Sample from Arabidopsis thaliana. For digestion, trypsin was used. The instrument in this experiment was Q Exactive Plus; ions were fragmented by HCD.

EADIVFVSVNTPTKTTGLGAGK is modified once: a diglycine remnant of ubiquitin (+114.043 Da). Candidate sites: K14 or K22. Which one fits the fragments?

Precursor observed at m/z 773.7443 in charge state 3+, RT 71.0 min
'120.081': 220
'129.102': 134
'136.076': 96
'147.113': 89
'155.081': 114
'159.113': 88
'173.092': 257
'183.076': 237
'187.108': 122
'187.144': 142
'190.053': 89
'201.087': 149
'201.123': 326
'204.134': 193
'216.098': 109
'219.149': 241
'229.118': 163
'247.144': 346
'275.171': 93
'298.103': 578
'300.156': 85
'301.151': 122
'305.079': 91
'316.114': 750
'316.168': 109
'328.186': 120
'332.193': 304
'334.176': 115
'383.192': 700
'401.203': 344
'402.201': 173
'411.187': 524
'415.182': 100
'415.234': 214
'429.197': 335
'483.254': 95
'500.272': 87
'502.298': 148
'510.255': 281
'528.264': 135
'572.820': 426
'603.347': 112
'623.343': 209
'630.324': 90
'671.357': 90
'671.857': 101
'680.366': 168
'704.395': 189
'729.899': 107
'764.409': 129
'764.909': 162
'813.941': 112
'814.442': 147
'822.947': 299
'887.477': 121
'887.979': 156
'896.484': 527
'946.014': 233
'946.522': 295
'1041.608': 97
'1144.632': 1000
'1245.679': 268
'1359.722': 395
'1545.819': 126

The location is K14: EADIVFVSVNTPTK[GG]TTGLGAGK. On the basis of y2 at 204.134, y4 at 332.193 and y8 at 704.395, the site that fits is K14, not K22.

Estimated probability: 0.99
Peak identities: 1144.63 = y11, 316.11 = b3, 298.10 = b3-H2O, 896.48 = y17^2+, 411.19 = b4-H2O, 572.82 = y11^2+, 1359.72 = y13, 247.14 = internal VF, 401.20 = a4, 429.20 = b4, 201.12 = internal DI-CO, 332.19 = y4, 822.95 = y16^2+, 946.52 = y18^2+ isotope, 510.26 = b5-H2O, 1245.68 = y12, 173.09 = a2, 219.15 = internal VF-CO, 183.08 = b2-H2O, 946.01 = y18^2+, 120.08 = Imm-F, 623.34 = y12^2+, 204.13 = y2, 704.40 = y8, 402.20 = internal SVNT, 680.37 = y13^2+, 229.12 = internal DI, 764.91 = y15-H2O^2+ isotope, 887.98 = y17-H2O^2+ isotope, 201.09 = b2, 502.30 = y6, 814.44 = y16-NH3^2+, 528.26 = b5, 129.10 = y1-H2O, 764.41 = y15-H2O^2+, 1545.82 = y15, 301.15 = internal SVN, 187.11 = y2-NH3, 887.48 = y17-H2O^2+, 328.19 = internal DIV, 334.18 = internal FVS, 603.35 = y7, 813.94 = y16-H2O^2+, 316.17 = internal FVS-H2O, 216.10 = internal NT, 729.90 = y14^2+, 671.86 = y13-NH3^2+, 275.17 = y3, 671.36 = y13-H2O^2+, 147.11 = y1, 500.27 = a5, 300.16 = internal ADI